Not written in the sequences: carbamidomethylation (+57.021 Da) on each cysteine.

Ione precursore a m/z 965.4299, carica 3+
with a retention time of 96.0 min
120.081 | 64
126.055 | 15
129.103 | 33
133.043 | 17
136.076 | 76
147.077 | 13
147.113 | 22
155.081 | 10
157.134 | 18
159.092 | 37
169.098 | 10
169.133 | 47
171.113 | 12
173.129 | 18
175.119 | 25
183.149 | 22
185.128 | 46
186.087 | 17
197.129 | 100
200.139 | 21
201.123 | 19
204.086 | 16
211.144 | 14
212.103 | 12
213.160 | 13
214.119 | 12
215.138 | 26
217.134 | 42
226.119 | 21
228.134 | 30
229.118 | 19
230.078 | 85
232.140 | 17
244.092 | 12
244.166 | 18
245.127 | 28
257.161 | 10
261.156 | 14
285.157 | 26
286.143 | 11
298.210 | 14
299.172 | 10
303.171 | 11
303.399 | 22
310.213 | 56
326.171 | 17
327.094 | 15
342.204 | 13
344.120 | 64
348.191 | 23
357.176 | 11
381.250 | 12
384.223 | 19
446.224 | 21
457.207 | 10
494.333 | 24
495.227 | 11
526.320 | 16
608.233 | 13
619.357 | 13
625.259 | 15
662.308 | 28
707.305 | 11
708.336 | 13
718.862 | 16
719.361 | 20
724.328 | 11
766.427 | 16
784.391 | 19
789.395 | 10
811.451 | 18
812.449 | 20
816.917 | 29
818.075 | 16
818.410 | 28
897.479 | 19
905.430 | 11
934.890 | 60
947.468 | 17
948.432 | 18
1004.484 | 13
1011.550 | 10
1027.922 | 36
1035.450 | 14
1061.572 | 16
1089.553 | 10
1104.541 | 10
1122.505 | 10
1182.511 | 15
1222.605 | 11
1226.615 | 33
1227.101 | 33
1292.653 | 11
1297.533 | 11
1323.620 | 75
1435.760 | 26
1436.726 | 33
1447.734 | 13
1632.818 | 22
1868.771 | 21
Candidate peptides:
1. DNNLGGAVVWPLDMDDFSGSFCHQGR [fairly confident, 90%]
Calculated mass: 2893.2548 Da
Intensity explained: 27%
Bond coverage: 10 of 25
Neutral mass: 2893.268 Da
Peaks accounted for:
  230.08 b2
  120.08 F immonium
  344.12 b3
  934.89 y16(2+)
  159.09 W immonium
  1027.92 y17(2+)
  228.13 internal-LGG
  285.16 internal-NLG
  175.12 y1
  1868.77 y16
  232.14 y2
  133.04 C(cam) immonium
  326.17 internal-PLD
  186.09 internal-GGA
  625.26 b7-NH3
  327.09 b3-NH3
  1182.51 y10
  1035.45 y9
  724.33 b8-NH3
  1297.53 y11
  299.17 internal-LGGA
  457.21 b4

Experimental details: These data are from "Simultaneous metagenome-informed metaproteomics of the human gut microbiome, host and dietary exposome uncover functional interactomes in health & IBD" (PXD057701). The study's record names Homo sapiens and Mus musculus. Enzymatic digestion was performed using trypsin. Fragment ions were generated by HCD.